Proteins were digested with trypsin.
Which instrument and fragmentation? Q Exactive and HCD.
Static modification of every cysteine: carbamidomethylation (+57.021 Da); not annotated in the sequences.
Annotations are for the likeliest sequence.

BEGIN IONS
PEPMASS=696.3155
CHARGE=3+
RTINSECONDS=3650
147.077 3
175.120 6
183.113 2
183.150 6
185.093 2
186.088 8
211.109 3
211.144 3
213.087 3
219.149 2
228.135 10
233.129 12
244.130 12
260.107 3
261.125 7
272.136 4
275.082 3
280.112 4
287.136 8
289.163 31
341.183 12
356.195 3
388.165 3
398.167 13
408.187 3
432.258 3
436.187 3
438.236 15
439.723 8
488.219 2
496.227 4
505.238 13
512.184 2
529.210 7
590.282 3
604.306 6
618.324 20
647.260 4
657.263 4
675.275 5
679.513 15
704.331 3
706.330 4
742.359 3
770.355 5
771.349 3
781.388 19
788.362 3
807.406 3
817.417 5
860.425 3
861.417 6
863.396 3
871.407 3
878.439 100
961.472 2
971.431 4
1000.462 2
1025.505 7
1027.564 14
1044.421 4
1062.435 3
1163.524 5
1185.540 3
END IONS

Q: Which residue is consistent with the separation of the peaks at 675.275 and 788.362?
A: The match is leucine or isoleucine (L/I): gap 113.087, residue mass 113.084.

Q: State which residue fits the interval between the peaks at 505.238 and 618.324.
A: The residue matching the gap of 113.086 is leucine or isoleucine (L/I), residue mass 113.084.

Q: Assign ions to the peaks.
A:
y1	175.120
int(GQ)	186.088
b2-H2O	213.087
int(LN)	228.135
int(PY-CO)	233.129
int(QM)	260.107
int(PY)	261.125
y2-NH3	272.136
int(NC)	275.082
int(TGQ)	287.136
y2	289.163
int(QLN)	356.195
int(QMQ)	388.165
b4-H2O	398.167
y7 2+	439.723
y4	505.238
b5-H2O	529.210
int(PYLTD)	590.282
y5	618.324
b6-H2O	657.263
b6	675.275
int(PYLTDN)	704.331
b7-H2O	770.355
y6	781.388
b7	788.362
y7-H2O	860.425
y7-NH3	861.417
y7	878.439
y8	1025.505
b9-H2O	1044.421
b9	1062.435
y9	1185.540

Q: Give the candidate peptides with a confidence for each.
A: ETGQMQLNCFPYLTDNR
Estimated probability: 99%

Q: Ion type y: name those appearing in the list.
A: y1, y2, y4, y5, y6, y7, y8 and y9.

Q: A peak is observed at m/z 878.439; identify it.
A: m/z: 878.439 | Ion: y7 | Description: the last 7 residues (PYLTDNR), charge 1+

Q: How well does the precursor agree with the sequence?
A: Error in ppm: -0.1 (calculated m/z 696.3155).